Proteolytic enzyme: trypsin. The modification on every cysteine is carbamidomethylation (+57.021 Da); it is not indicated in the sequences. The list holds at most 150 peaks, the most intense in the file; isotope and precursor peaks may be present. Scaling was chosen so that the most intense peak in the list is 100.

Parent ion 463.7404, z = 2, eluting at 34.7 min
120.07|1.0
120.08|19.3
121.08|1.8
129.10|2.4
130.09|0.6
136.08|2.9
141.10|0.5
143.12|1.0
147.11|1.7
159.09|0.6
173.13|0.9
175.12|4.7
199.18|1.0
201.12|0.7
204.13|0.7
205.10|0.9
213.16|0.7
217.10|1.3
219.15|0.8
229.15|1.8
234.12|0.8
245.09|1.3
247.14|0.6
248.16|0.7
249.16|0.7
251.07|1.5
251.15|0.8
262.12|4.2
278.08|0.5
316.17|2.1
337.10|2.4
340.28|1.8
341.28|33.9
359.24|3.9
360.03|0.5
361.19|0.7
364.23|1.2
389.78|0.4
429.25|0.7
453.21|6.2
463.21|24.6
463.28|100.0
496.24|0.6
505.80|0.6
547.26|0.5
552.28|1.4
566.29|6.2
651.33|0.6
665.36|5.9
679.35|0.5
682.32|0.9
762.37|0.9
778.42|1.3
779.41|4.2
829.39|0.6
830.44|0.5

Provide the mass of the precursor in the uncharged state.
925.466 Da, obtained as 2 × (m/z − 1.00728).

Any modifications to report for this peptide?
The answer is no.

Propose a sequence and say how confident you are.
FNVLYDR
Chance of being right: 99%
Alternatives: nothing close

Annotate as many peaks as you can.
y1 +R (175.12), y3 +YD (453.21), y4 +L (566.29), y5 +V (665.36), y6 +N (779.41), b2 +FN (262.12), b3 +V (361.19), y6-NH3 (762.37), b2-NH3 (245.09), a2 (234.12), int VL (213.16), immonium F (120.08), immonium Y (136.08), immonium F 13C (121.08)